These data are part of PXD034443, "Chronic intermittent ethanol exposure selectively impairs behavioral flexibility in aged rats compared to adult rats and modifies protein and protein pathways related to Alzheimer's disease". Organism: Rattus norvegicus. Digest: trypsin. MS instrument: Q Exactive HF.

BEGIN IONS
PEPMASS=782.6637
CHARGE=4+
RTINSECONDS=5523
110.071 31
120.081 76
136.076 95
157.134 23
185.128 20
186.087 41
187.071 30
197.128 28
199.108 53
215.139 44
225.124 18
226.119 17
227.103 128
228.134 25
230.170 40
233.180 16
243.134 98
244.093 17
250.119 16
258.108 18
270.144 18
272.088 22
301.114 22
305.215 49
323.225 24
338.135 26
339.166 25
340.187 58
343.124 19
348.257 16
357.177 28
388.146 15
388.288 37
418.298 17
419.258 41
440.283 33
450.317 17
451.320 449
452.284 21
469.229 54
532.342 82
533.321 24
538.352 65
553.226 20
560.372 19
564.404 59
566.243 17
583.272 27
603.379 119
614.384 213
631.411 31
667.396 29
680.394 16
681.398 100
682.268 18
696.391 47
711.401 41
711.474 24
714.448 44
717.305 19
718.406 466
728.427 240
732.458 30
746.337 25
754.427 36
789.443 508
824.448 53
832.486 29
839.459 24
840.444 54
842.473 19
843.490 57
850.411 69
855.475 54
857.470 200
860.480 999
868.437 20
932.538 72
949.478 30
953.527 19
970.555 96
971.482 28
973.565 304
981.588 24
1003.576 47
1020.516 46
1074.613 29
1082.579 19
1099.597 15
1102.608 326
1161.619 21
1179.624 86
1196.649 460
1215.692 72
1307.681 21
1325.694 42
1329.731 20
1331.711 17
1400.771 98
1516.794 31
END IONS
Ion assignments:
  451.32 y1
  614.38 y2
  728.43 y3
  857.47 y4
  970.56 y5
  1099.60 y6
  1196.65 y7
  1325.69 y8
  419.26 b1
  532.34 b2
  603.38 b3
  718.41 b4
  789.44 b5
  860.48 b6
  973.57 b7
  1102.61 b8
  1215.69 b9
  1329.73 b10
  1400.77 b11
  711.40 y3-NH3
  839.46 y4-H2O
  840.44 y4-NH3
  953.53 y5-NH3
  1082.58 y6-NH3
  1179.62 y7-NH3
  1307.68 y8-H2O
  842.47 b6-H2O
  832.49 a6
  1074.61 a8
  157.13 int. LA-CO
  185.13 int. LA
  186.09 int. NA
  187.07 int. AD
  199.11 int. EP-CO
  215.14 int. IE-CO
  225.12 int. IE-H2O
  227.10 int. EP
  228.13 int. IN
  243.13 int. IE
  244.09 int. EN
  258.11 int. ADA
  301.11 int. NAD
  339.17 int. EIN-H2O
  340.19 int. LEP
  357.18 int. EIN
  388.15 int. NADS
  469.23 int. LEPE
  583.27 int. PELEN
  746.34 int. PELENY
  136.08 Y immonium
  305.22 cleaved tag
Ranking:
1. (tmtpro)-NLADAAIEINADSSLEPELENYK(tmtpro) 99%
Modifications: a TMTpro tag on the N-terminus and a TMTpro tag on K23; Backbone bonds with an ion: 19 of 22; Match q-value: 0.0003; Neutral mass: 3126.626 Da; Order taken from the database: D12-L15